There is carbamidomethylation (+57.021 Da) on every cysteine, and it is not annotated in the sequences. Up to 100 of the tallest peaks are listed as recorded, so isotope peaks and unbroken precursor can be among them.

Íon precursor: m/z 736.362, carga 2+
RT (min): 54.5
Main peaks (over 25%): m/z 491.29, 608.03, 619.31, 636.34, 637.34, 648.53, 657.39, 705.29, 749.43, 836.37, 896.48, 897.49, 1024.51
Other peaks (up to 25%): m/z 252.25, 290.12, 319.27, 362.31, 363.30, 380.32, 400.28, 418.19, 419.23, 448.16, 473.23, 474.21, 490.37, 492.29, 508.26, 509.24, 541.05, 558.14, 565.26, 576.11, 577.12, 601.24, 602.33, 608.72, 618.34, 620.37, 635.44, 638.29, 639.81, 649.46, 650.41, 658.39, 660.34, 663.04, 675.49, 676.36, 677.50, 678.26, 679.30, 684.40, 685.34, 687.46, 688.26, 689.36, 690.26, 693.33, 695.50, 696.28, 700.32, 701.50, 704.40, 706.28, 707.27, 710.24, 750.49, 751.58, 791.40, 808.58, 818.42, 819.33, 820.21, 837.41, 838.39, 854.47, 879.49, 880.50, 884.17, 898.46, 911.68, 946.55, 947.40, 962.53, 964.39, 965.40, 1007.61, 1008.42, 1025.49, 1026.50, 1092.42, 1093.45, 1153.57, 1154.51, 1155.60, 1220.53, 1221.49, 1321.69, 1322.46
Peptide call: SACEQFIQQQTK(+4.03), firm
PTMs: a SILAC label on K12; Intensity explained: 56%; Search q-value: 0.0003; From protein: Conserved oligomeric Golgi complex subunit 3 (COG3, Q96JB2); Location: 695-706; Species: Homo sapiens; Measured neutral mass: 1470.709 Da; Order not fixed by the main ion series: S1-A2
Labelled peaks: 252.25 (y2) | 380.32 (y3) | 448.16 (b4) | 491.29 (y4-NH3) | 492.29 (y4-NH3 isotope) | 508.26 (y4) | 509.24 (y4 isotope) | 558.14 (b5-H2O) | 576.11 (b5) | 577.12 (b5 isotope) | 618.34 (y5-H2O) | 619.31 (y5-NH3) | 636.34 (y5) | 637.34 (y5 isotope) | 657.39 (y10²⁺) | 705.29 (b6-H2O) | 749.43 (y6) | 750.49 (y6 isotope) | 836.37 (b7) | 837.41 (b7 isotope) | 879.49 (y7-NH3) | 880.50 (y7-NH3 isotope) | 896.48 (y7) | 897.49 (y7 isotope) | 964.39 (b8) | 965.40 (b8 isotope) | 1024.51 (y8) | 1025.49 (y8 isotope) | 1092.42 (b9) | 1093.45 (b9 isotope) | 1153.57 (y9) | 1154.51 (y9 isotope) | 1220.53 (b10) | 1221.49 (b10 isotope) | 1321.69 (b11)

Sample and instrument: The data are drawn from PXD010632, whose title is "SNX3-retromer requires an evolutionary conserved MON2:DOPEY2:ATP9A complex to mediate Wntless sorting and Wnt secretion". The biological material was derived from Homo sapiens. Sample details: strain: RPE-1; material: cell lysate; extract: GFP nanotrap immunoprecipitation; silac channels: GFP (light), GFP-SNX3 (medium), GFP-SNX12 (heavy). The protease here was trypsin. Run on LTQ Orbitrap Velos, fragmented with CID. Low-resolution MS/MS; allow 0.5 m/z on fragment masses.